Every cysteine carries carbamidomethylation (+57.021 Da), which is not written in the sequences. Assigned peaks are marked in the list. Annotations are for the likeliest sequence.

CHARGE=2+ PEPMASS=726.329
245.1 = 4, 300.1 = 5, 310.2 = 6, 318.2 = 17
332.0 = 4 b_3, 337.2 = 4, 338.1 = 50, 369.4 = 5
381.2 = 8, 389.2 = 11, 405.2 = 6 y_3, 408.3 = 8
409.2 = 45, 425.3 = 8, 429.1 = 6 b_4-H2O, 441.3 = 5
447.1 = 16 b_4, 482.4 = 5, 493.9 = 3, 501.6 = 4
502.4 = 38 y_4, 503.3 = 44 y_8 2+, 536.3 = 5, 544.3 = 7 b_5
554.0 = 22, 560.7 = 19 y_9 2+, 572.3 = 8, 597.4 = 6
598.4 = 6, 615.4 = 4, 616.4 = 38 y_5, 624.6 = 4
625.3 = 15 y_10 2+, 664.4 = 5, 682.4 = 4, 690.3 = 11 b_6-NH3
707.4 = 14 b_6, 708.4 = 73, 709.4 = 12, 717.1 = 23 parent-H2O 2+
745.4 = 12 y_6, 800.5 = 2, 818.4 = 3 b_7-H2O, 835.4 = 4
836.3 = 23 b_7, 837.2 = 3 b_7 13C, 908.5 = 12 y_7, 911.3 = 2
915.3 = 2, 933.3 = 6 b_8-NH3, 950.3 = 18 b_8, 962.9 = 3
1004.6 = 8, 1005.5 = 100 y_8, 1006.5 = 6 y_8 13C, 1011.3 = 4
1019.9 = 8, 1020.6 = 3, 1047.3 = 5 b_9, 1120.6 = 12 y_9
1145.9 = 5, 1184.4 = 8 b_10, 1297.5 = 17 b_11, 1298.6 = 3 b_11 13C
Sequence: SDEDPYENPHIK(+8.01) [0.99]
Explained intensity: 55%; Cleavages seen: 10 of 11; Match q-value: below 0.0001; Observed mass: 1450.643 Da; Residues the ladder does not order: S1-D2

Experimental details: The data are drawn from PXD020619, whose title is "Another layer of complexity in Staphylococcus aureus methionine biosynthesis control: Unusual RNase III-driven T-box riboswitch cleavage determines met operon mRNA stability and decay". Sample species: Staphylococcus aureus subsp. aureus str. Newman. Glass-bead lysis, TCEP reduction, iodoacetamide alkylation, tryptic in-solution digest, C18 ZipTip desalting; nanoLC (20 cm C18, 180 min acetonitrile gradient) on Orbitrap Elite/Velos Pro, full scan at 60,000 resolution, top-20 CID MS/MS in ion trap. Experimental condition: strain: Newman; material: cells; medium: chemically defined medium without methionine; treatment: methionine addition after methionine deprivation; dose: 10 mM methionine. Protein digestion was performed with trypsin. Fragments were measured at unit resolution, so match them within 0.5 m/z.